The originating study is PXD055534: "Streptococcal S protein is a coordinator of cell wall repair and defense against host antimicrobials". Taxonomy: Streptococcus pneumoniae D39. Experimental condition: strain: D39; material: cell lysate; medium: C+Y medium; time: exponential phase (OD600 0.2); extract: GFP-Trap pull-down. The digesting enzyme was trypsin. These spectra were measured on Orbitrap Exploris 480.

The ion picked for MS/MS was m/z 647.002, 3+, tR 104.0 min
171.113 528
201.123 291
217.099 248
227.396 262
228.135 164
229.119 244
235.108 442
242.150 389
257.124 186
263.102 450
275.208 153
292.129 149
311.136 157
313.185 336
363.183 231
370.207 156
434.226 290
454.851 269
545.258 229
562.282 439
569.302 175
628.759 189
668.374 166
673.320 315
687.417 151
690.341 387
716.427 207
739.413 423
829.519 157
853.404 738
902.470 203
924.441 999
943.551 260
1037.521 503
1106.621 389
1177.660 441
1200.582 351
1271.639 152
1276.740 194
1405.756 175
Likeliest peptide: AVAAVQQAYLAYQQATDK (prob. 99%)
Elemental formula: C86H135N23O28 | Calculated mass: 1937.9847 Da | Cleavages seen: 12 of 17 | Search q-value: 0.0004 | Protein's organism: Streptococcus pneumoniae | Precursor neutral mass: 1937.984 Da
Annotation: 171.113 (b2), 228.135 (int VQ), 235.108 (int AY), 242.150 (b3), 257.124 (int QQ), 292.129 (int YQ), 313.185 (b4), 363.183 (y3), 370.207 (int AAVQ), 434.226 (y4), 545.258 (y5-NH3), 562.282 (y5), 668.374 (b7), 673.320 (y6-NH3), 690.341 (y6), 739.413 (b8), 853.404 (y7), 902.470 (b9), 924.441 (y8), 1037.521 (y9), 1200.582 (y10), 1271.639 (y11)
Likely interfering peptide: FDATVEVAYNLNIDVKK, 3+, precursor 647.01. Ions: 263.102 (b2), 275.208 (y2), 716.427 (y6), 943.551 (y8), 1106.621 (y9), 1177.660 (y10)